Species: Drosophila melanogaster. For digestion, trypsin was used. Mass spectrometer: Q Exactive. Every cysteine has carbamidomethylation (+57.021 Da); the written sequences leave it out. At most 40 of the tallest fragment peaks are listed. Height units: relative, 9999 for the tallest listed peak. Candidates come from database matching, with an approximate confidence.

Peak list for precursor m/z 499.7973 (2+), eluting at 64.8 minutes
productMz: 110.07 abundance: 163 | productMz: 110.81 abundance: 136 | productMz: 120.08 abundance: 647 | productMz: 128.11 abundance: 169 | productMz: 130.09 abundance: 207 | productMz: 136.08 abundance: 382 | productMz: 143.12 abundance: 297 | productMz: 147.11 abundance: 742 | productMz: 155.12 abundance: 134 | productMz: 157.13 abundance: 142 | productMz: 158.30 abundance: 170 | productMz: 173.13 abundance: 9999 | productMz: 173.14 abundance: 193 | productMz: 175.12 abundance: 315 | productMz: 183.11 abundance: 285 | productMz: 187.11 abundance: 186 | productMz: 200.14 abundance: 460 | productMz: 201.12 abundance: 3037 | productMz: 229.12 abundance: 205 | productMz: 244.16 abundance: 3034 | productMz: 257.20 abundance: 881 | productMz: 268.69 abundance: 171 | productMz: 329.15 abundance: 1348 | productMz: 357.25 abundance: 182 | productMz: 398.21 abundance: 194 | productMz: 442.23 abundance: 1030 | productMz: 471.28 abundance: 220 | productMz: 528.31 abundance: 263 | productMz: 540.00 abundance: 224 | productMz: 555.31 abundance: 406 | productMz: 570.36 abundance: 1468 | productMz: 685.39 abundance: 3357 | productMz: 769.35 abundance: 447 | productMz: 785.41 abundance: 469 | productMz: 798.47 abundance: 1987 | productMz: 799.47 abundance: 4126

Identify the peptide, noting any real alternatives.
SLIDVNLPK
Confidence: 0.99

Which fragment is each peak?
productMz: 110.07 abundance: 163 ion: n/a | productMz: 110.81 abundance: 136 ion: n/a | productMz: 120.08 abundance: 647 ion: n/a | productMz: 128.11 abundance: 169 ion: n/a | productMz: 130.09 abundance: 207 ion: y1-NH3 | productMz: 136.08 abundance: 382 ion: n/a | productMz: 143.12 abundance: 297 ion: n/a | productMz: 147.11 abundance: 742 ion: y1 | productMz: 155.12 abundance: 134 ion: n/a | productMz: 157.13 abundance: 142 ion: n/a | productMz: 158.30 abundance: 170 ion: n/a | productMz: 173.13 abundance: 9999 ion: a2 | productMz: 173.14 abundance: 193 ion: n/a | productMz: 175.12 abundance: 315 ion: n/a | productMz: 183.11 abundance: 285 ion: b2-H2O | productMz: 187.11 abundance: 186 ion: n/a | productMz: 200.14 abundance: 460 ion: n/a | productMz: 201.12 abundance: 3037 ion: b2 | productMz: 229.12 abundance: 205 ion: internal ID | productMz: 244.16 abundance: 3034 ion: y2 | productMz: 257.20 abundance: 881 ion: n/a | productMz: 268.69 abundance: 171 ion: n/a | productMz: 329.15 abundance: 1348 ion: internal DVN | productMz: 357.25 abundance: 182 ion: y3 | productMz: 398.21 abundance: 194 ion: n/a | productMz: 442.23 abundance: 1030 ion: internal IDVN | productMz: 471.28 abundance: 220 ion: y4 | productMz: 528.31 abundance: 263 ion: b5 | productMz: 540.00 abundance: 224 ion: n/a | productMz: 555.31 abundance: 406 ion: n/a | productMz: 570.36 abundance: 1468 ion: y5 | productMz: 685.39 abundance: 3357 ion: y6 | productMz: 769.35 abundance: 447 ion: n/a | productMz: 785.41 abundance: 469 ion: n/a | productMz: 798.47 abundance: 1987 ion: y7 | productMz: 799.47 abundance: 4126 ion: n/a

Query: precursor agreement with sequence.
-0.7 ppm, based on a calculated m/z of 499.7977.

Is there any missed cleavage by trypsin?
None.